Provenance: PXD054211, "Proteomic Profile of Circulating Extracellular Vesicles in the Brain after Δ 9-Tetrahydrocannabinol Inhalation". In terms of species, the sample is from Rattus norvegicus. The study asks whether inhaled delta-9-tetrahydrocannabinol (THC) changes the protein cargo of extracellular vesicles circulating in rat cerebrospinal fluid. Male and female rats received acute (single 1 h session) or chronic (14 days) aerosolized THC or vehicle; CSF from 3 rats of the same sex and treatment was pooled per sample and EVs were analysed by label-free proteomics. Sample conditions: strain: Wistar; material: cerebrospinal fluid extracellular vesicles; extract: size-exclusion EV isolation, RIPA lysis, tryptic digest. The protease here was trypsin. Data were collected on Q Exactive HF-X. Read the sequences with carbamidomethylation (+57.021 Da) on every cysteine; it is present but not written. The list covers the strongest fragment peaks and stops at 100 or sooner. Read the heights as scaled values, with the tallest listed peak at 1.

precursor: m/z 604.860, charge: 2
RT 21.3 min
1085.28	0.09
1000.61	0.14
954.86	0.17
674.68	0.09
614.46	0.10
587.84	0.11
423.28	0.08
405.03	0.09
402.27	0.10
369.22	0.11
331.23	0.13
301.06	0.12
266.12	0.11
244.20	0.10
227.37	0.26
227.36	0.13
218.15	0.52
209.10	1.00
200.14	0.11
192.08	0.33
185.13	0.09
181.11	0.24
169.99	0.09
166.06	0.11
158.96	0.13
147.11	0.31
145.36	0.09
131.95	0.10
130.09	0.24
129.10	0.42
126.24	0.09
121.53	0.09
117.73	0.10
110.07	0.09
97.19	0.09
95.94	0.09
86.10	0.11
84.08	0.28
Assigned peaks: Imm-K-NH3 at 84.08, Imm-L/I at 86.10, Imm-H at 110.07, y1-H2O at 129.10, y1-NH3 at 130.09, y1 at 147.11, a2 at 181.11, internal AL at 185.13, y2-H2O at 200.14, b2 at 209.10, y2 at 218.15, b3 at 266.12, y3 at 331.23, y4 at 402.27, y10 at 1000.61
ID: AHGKKVADALAK, very high, 99%
Modifications: none
Explained intensity: 59%
Neutral mass: 1207.705 Da
Order not fixed by the main ion series: A1-H2, K4-D8